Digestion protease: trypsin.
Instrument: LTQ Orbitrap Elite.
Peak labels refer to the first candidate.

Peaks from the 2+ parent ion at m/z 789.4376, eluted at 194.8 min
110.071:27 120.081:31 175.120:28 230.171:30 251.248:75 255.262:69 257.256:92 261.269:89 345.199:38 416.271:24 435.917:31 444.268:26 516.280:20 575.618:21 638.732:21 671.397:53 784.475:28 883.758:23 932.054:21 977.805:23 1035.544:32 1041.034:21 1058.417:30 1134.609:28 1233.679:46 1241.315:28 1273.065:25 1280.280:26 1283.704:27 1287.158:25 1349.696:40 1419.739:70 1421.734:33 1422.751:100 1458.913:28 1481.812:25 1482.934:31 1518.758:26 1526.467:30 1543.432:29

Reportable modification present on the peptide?
Yes, specifically a TMT 6/10/11-plex tag on the N-terminus.

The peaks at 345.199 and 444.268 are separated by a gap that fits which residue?
Spacing 99.069 -> valine (V), residue mass 99.068.

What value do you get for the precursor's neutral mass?
The m/z less the proton mass (1.00728), all multiplied by 2, is 1576.861 Da.

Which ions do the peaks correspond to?
imm. F (120.081), y1 (175.120), cleaved tag (230.171), b1 (345.199), a2 (416.271), b2 (444.268), b4 (671.397), b5 (784.475), y8 (1035.544), y9 (1134.609), y10 (1233.679)

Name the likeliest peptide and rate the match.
{"[TMT6plex]-DVVQIFNNMLR": 0.99}

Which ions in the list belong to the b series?
b1, b2, b4 and b5.

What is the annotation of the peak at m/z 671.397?
m/z 671.397 corresponds to b4, i.e. the first 4 residues (DVVQ), charge 1+.

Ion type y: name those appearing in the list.
y1, y8, y9 and y10.

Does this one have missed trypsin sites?
Zero.